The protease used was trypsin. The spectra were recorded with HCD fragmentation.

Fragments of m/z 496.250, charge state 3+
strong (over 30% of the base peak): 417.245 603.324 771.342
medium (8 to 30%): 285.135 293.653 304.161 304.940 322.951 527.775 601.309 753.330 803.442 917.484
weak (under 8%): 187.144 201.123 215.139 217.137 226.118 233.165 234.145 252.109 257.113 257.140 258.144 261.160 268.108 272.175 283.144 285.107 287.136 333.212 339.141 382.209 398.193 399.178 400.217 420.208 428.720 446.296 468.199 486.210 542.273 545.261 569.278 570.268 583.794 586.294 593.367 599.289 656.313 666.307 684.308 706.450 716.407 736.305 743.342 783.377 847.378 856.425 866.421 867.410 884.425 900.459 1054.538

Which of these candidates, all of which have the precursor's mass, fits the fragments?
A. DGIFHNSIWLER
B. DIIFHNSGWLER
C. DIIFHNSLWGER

Candidate A.

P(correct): 0.99
Fragment annotation:
mz,ion
304.161,y2
417.245,y3
603.324,y4
716.407,y5
803.442,y6
917.484,y7
1054.538,y8
527.775,y8++
601.309,y9++
570.268,b5
684.308,b6
771.342,b7
884.425,b8
287.136,y2-NH3
400.217,y3-NH3
586.294,y4-NH3
293.653,y4-NH3++
900.459,y7-NH3
753.330,b7-H2O
866.421,b8-H2O
258.144,a3
542.273,a5
656.313,a6
743.342,a7
856.425,a8
201.123,int. SI
233.165,int. IF-CO
252.109,int. HN
257.140,int. FH-CO
261.160,int. IF
285.135,int. FH
339.141,int. HNS
399.178,int. FHN
486.210,int. FHNS